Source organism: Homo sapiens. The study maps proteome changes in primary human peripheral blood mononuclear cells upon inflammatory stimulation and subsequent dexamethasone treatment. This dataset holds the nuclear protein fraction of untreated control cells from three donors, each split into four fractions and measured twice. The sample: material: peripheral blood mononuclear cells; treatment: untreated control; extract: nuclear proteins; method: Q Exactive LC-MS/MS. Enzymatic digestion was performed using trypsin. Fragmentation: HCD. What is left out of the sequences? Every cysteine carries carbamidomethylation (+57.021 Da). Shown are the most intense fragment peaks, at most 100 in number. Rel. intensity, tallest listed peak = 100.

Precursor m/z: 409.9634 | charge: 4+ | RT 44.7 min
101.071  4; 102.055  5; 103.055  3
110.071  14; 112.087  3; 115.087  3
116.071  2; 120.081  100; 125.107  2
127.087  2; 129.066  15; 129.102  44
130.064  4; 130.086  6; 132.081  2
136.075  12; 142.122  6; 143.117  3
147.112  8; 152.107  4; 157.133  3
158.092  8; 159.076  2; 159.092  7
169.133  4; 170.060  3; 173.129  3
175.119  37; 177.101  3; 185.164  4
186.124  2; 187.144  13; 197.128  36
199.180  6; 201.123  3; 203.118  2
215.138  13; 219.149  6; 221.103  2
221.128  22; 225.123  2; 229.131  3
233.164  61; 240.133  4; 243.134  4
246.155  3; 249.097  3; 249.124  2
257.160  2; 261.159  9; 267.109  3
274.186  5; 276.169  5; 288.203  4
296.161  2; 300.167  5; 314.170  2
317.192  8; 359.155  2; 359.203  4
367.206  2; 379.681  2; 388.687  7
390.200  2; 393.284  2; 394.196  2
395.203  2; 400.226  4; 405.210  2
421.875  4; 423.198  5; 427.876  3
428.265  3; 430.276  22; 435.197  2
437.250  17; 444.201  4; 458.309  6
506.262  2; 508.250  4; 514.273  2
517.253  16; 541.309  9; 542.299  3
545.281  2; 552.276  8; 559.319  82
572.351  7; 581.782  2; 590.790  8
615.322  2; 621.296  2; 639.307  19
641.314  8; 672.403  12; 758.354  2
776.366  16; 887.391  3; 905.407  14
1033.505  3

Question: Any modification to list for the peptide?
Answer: The answer is no.

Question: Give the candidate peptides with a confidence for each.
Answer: EILTFKEHSDYVR, probability 0.99

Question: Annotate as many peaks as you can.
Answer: 175.119 is y1+; 274.186 is y2+; 437.250 is y3+; 552.276 is y4+; 639.307 is y5+; 776.366 is y6+; 388.687 is y6++; 905.407 is y7+; 1033.505 is y8+; 517.253 is y8++; 590.790 is y9++; 394.196 is y9+++; 641.314 is y10++; 427.876 is y10+++; 243.134 is b2+; 158.092 is y1-NH3+; 257.160 is y2-NH3+; 621.296 is y5-H2O+; 758.354 is y6-H2O+; 379.681 is y6-H2O++; 887.391 is y7-H2O+; 444.201 is y7-H2O++; 508.250 is y8-H2O++; 581.782 is y9-H2O++; 225.123 is b2-H2O+; 102.055 is a1+; 215.138 is a2+; 395.203 is internal-KEH; 405.210 is internal-FKE; 506.262 is internal-TFKE; 110.071 is immonium H; 112.087 is immonium R-NH3; 120.081 is immonium F; 136.075 is immonium Y

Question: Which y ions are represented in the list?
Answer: y1, y2, y3, y4, y5, y6, y7, y8, y9 and y10.

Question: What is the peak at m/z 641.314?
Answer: m/z 641.314: y10++, the last 10 residues (TFKEHSDYVR), charge 2+.

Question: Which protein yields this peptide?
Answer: U3 small nucleolar RNA-associated protein 15 homolog (UTP15, Q8TED0), residues 156 to 168.

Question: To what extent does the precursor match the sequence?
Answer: The calculated value is m/z 409.9637, and the resulting error is -0.7 ppm.